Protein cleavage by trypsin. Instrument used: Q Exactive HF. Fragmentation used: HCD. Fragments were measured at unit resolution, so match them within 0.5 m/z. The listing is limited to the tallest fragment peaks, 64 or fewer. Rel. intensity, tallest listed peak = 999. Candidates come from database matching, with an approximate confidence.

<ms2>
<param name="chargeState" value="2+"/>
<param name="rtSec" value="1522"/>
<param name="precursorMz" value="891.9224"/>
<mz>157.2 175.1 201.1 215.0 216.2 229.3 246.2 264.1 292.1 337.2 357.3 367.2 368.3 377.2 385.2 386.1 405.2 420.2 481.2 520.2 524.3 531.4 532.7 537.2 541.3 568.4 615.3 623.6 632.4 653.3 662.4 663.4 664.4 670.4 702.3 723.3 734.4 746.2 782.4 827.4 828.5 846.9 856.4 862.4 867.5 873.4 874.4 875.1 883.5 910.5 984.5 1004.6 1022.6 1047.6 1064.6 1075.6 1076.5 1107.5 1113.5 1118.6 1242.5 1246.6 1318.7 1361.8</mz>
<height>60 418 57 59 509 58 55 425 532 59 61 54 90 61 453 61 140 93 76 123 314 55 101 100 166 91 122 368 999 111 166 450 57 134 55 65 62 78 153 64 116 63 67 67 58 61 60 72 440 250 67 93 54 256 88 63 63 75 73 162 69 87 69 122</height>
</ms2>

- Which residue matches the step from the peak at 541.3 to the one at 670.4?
  The step is 129.1; glutamate (E) has residue mass 129.0 and matches it.

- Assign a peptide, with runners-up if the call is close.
  C(+57.02)MIDQAHQEERPIR, 99%

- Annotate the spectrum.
  157.2 = y1-H2O; 175.1 = y1; 264.1 = a2; 292.1 = b2; 367.2 = y3-H2O; 368.3 = y3-NH3; 377.2 = a3; 385.2 = y3; 386.1 = y3 iso1; 405.2 = b3; 520.2 = b4; 532.7 = y8^2; 541.3 = y4; 568.4 = y9^2; 632.4 = y10^2; 653.3 = y5-NH3; 670.4 = y5; 702.3 = b6-NH3; 782.4 = y6-NH3; 856.4 = b7; 910.5 = y7-NH3; 984.5 = b8; 1047.6 = y8-NH3; 1064.6 = y8; 1113.5 = b9; 1118.6 = y9-NH3; 1242.5 = b10; 1246.6 = y10-NH3

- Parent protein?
  Eukaryotic translation initiation factor 3 subunit K (EIF3K, Q9UBQ5), residues 87 to 100.

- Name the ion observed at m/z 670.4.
  That peak, m/z 670.4, is y5: the last 5 residues (ERPIR), charge 1+.

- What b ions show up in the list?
  b2, b3, b4, b7, b8, b9 and b10.